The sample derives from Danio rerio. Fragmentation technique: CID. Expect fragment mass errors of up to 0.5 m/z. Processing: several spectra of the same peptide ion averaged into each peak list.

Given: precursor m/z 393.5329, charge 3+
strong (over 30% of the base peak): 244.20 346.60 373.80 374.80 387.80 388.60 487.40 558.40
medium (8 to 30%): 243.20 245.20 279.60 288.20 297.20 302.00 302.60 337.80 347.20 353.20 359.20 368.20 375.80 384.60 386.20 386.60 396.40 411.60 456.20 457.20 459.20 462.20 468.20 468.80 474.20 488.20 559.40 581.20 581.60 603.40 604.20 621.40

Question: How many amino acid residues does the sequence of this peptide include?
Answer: Residues: 10.

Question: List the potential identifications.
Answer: QPFTFAQDPK (99%)

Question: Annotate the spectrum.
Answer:
  244.20 y2+
  359.20 y3+
  487.40 y4+
  558.40 y5+
  353.20 y6++
  474.20 b4+
  621.40 b5+
  346.60 b6++
  387.80 parent-H2O+++
  488.20 y4+ 13C
  559.40 y5+ 13C

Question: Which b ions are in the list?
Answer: b4, b5 and b6.

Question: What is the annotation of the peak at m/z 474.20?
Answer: mz=474.20; ion=b4+; description=the first 4 residues (QPFT), charge 1+